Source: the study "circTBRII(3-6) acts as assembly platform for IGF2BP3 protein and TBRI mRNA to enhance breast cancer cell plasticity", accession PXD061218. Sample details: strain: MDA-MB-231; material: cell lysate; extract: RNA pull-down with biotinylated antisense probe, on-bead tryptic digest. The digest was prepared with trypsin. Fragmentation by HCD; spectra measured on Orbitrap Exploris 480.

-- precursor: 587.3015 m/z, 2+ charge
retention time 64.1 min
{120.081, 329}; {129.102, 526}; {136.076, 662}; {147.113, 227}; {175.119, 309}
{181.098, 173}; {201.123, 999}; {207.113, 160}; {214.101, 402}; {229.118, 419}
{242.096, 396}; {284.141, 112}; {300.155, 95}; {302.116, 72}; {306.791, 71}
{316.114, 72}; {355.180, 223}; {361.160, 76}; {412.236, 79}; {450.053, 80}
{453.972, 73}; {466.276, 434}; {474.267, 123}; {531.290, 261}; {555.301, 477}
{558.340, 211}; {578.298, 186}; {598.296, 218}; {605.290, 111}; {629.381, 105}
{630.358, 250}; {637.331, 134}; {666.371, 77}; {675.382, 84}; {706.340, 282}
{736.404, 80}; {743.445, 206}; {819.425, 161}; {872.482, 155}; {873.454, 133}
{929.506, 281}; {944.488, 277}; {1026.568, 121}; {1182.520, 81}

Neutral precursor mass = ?
The expression (m/z − 1.00728) × 2 evaluates to 1172.588 Da.

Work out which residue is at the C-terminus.
Arginine, symbol R.

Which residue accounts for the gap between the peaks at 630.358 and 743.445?
Measured gap 113.087 versus residue mass 113.084: a match to leucine or isoleucine (L/I).

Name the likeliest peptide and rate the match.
{"M(+15.99)PGELVLENR": "99%"}

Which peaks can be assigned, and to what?
y1 175.12; b2-64 181.10; b3 302.12; y4 531.29; p-64^2 555.30; p-18^2 578.30; y5 630.36; y6 743.45; y7 872.48; y8 929.51; y9 1026.57

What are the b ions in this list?
b3.